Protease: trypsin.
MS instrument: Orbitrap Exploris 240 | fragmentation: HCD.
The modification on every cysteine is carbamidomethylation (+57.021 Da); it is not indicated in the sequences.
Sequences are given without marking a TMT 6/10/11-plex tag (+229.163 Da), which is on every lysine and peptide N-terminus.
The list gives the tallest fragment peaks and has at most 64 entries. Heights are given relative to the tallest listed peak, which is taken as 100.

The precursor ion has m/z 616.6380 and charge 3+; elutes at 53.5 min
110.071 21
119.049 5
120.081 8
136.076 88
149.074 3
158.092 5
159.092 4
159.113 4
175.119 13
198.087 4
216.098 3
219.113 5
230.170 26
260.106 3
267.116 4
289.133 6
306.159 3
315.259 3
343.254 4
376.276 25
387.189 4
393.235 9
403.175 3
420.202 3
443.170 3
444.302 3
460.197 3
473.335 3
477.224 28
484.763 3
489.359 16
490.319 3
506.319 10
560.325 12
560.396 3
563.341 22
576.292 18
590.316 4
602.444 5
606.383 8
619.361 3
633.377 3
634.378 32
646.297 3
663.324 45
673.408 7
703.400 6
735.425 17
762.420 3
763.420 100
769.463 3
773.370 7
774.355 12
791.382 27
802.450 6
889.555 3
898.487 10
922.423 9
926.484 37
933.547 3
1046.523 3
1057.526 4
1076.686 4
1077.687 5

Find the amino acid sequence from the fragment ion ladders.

The 3+ precursor at m/z 616.6380 corresponds to a neutral mass of 1846.892 Da.

y series, read from the C-terminus, beginning at water plus a proton (19.018):
y1 175.119: +156.101 = R
y2 306.159: +131.040 = M
y3 420.202: +114.043 = N
y4 477.224: +57.022 = G
y5 576.292: +99.068 = V
y6 663.324: +87.032 = S
y7 791.382: +128.058 = Q
y8 922.423: +131.041 = M
Remaining mass between the last y ion and MH+: 925.48 = a gap of unknown composition

b series, reading in from the N-terminus, initial value a proton (1.007):
b1 393.235: +392.228 = Y with the terminal +229.16
b2 506.319: +113.084 = L/I
b3 563.341: +57.022 = G
b4 634.378: +71.037 = A
b5 763.420: +129.042 = E
b6 926.484: +163.064 = Y
b7 1057.526: +131.042 = M

The peptide that matches is YLGAEYMQSVGNMR, with a calculated mass of 1846.891 Da. These steps cannot tell L from I.

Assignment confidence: 99%
Assigned peaks: 175.119 is y1 | 306.159 is y2 | 420.202 is y3 | 477.224 is y4 | 576.292 is y5 | 663.324 is y6 | 791.382 is y7 | 922.423 is y8 | 393.235 is b1 | 506.319 is b2 | 563.341 is b3 | 634.378 is b4 | 763.420 is b5 | 926.484 is b6 | 1057.526 is b7 | 158.092 is y1-NH3 | 289.133 is y2-NH3 | 403.175 is y3-NH3 | 460.197 is y4-NH3 | 646.297 is y6-NH3 | 773.370 is y7-H2O | 774.355 is y7-NH3 | 387.189 is y7-H2O++ | 606.383 is a4 | 735.425 is a5 | 898.487 is a6 | 198.087 is int QS-H2O | 216.098 is int QS | 260.106 is int MQ | 136.076 is imm. Y | 230.170 is cleaved tag